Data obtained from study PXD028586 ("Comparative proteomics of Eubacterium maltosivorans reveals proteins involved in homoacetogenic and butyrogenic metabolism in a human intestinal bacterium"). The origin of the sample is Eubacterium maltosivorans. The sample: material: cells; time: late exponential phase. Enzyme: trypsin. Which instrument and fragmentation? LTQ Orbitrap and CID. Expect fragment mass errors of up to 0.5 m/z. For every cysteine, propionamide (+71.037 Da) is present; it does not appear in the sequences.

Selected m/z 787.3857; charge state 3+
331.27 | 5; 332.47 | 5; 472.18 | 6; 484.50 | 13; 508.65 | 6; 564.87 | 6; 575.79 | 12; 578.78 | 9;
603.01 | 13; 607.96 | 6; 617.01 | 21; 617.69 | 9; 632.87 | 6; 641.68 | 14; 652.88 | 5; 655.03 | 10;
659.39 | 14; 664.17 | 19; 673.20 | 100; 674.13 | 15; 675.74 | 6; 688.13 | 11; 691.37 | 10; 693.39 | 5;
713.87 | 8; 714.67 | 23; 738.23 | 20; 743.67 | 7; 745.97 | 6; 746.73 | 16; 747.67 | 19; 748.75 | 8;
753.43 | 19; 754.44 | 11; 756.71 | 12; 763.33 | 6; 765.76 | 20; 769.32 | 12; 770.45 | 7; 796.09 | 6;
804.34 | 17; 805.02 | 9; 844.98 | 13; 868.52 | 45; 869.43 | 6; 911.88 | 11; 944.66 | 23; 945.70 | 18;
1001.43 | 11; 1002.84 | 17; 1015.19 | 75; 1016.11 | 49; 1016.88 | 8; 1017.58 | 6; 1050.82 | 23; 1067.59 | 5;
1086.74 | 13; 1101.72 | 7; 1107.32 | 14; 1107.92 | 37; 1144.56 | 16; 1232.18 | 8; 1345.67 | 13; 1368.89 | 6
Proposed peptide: GMEHGM[Oxidation]EPTDMLFDPLALVIK [50%] / GM[Oxidation]EHGMEPTDMLFDPLALVIK [45%]
Observed mass: 2359.135 Da
Identified fragments (first sequence): 508.65: y9++; 564.87: y10++; 607.96: b11-H2O++; 617.01: b11++; 659.39: b6; 673.20: b12++; 688.13: y12++; 746.73: b13++; 753.43: y7; 754.44: y7 isotope; 804.34: b14++; 868.52: y8; 869.43: y8 isotope; 944.66: y17-H2O++ or b17++; 1001.43: b18++; 1086.74: y19++; 1107.92: b20++; 1345.67: b12